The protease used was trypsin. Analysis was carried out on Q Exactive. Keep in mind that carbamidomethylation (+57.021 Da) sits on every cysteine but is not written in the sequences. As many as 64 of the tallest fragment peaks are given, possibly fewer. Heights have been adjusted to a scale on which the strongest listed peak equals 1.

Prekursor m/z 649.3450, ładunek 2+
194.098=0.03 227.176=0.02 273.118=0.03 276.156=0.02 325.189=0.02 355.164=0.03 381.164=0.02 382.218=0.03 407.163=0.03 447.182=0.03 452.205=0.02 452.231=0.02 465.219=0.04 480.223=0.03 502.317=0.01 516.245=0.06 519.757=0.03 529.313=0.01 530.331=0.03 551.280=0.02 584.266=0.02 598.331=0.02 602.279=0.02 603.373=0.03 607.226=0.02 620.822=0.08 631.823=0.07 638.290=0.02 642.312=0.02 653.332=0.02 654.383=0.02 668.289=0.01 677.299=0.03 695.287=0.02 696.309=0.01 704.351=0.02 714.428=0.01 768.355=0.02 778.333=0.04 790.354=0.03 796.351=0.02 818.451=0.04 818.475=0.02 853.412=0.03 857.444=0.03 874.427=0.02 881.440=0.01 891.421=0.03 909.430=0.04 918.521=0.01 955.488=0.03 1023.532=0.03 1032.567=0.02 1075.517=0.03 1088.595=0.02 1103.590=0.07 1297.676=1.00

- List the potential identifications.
  1. GHADVSQTLLEK [99%]

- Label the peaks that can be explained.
  276.156 = y(2), 480.223 = b(5), 502.317 = y(4), 603.373 = y(5), 620.822 = y(11)^2, 677.299 = b(7)-H2O, 768.355 = a(8), 778.333 = b(8)-H2O, 796.351 = b(8), 818.451 = y(7), 881.440 = a(9), 891.421 = b(9)-H2O, 909.430 = b(9), 1032.567 = y(9), 1103.590 = y(10)

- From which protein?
  Flagellar associated protein (CHLRE_14g614850v5, A0A2K3CXH6), residues 338 to 349.